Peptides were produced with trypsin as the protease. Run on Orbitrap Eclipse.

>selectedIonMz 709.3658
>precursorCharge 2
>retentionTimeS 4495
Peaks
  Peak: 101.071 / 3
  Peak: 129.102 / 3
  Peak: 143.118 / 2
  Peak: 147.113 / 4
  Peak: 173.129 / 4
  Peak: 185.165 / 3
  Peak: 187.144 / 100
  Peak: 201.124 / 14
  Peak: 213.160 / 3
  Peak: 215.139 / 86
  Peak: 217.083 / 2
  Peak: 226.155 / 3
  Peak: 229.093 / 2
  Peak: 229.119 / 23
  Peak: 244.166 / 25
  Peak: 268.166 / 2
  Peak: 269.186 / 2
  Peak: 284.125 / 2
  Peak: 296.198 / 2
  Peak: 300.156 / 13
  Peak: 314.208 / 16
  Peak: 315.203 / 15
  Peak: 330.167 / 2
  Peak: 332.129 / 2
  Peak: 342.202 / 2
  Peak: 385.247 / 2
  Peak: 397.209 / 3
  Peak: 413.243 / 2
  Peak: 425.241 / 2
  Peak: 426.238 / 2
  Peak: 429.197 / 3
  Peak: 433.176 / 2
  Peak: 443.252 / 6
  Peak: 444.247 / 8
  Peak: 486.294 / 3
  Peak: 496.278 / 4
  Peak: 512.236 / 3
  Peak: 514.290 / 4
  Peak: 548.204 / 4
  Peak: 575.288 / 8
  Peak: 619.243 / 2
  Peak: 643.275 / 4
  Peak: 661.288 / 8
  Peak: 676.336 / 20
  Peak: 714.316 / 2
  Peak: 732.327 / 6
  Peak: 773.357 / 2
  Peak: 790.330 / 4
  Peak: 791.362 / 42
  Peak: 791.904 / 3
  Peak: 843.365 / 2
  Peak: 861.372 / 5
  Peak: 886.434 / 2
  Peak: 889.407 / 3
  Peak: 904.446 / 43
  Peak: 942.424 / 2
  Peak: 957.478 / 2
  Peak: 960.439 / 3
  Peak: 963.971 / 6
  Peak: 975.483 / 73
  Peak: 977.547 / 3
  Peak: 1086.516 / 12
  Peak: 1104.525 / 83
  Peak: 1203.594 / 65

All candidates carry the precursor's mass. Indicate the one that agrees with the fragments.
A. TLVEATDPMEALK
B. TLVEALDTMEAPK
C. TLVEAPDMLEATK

B, which is TLVEALDTMEAPK.

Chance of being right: 0.99
Assignments: y1-18 129.102, y1 147.113, internal LV-28 185.165, a2 187.144, internal VE-28 201.124, internal LV 213.160, b2 215.139, internal DT 217.083, y2-18 226.155, internal VE 229.119, y2 244.166, b3-18 296.198, internal VEA 300.156, b3 314.208, y3 315.203, internal LDT 330.167, internal MEA 332.129, internal LVE 342.202, internal LVEA 413.243, b4-18 425.241, y4-18 426.238, internal EALD 429.197, internal TMEA 433.176, b4 443.252, y4 444.247, a5 486.294, b5-18 496.278, b5 514.290, y5 575.288, y6 676.336, y7-18 773.357, y7 791.362, y8-18 886.434, y8 904.446, y9-18 957.478, y9 975.483, y10-18 1086.516, y10 1104.525, y11 1203.594